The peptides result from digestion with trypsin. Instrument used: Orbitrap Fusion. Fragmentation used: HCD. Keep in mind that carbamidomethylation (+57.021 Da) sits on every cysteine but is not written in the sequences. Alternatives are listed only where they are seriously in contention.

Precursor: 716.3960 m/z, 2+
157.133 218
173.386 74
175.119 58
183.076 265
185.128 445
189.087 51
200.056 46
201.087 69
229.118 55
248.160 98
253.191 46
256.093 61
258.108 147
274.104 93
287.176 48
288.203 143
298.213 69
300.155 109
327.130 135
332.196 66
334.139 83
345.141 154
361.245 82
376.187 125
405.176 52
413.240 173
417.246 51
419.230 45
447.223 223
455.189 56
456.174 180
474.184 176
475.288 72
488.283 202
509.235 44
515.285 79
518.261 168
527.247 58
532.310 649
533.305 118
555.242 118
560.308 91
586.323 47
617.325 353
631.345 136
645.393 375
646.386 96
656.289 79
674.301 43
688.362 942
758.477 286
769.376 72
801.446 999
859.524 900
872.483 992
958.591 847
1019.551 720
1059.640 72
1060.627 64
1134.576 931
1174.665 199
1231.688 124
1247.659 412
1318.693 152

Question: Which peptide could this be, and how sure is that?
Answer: LALDFALAEAELR
Probability: 99%
Alternative assignments: none in contention

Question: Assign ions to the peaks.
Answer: [(157.133, "a2"), (175.119, "y1"), (183.076, "internal AE-H2O"), (185.128, "b2"), (201.087, "internal AE"), (229.118, "internal LD"), (288.203, "y2"), (298.213, "b3"), (300.155, "internal ALD"), (332.196, "internal FAL"), (334.139, "internal DFA"), (376.187, "internal LDF"), (413.240, "b4"), (417.246, "y3"), (447.223, "internal ALDF"), (488.283, "y4"), (532.310, "a5"), (560.308, "b5"), (617.325, "y5"), (631.345, "b6"), (688.362, "y6"), (801.446, "y7"), (872.483, "y8"), (1019.551, "y9"), (1134.576, "y10"), (1247.659, "y11"), (1318.693, "y12")]